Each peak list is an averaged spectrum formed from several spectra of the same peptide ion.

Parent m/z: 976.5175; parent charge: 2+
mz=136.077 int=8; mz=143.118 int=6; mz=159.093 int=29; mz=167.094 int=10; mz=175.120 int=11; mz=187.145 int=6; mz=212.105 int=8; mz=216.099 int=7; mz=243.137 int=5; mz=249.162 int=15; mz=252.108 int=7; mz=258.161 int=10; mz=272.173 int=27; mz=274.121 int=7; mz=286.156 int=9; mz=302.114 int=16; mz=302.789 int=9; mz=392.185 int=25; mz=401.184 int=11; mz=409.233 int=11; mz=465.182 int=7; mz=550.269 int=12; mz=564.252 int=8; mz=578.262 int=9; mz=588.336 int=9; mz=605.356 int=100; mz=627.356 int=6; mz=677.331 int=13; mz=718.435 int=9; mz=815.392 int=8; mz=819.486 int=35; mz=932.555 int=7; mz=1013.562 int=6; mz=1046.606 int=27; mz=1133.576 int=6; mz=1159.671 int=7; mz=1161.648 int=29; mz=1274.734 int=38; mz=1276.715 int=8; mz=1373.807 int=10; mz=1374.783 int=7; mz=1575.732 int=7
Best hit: LYDWVLDN(deam)ITIPVHPR (prob. 99%)
Mods: deamidation on N8
Chemical formula: C92H138N22O25
Bonds covered: 9 of 15
Order taken from the database: L1-D3, L6-I9, P12-V13
Fragment ions:
605.36	y5
819.49	y7
159.09	imm(W)
272.17	y2
392.19	b3
302.11	int. DW
249.16	a2
677.33	b5
550.27	a4
175.12	y1
401.18	int. DWV
409.23	y3
258.16	int. WV-28
588.34	y5-17
286.16	int. WV
578.26	b4
718.44	y6
564.25	int. YDWV
136.08	imm(Y)
465.18	int. YDW
1374.78	y12
274.12	int. DW-28

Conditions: organism=Escherichia coli. Precursors were fragmented using HCD.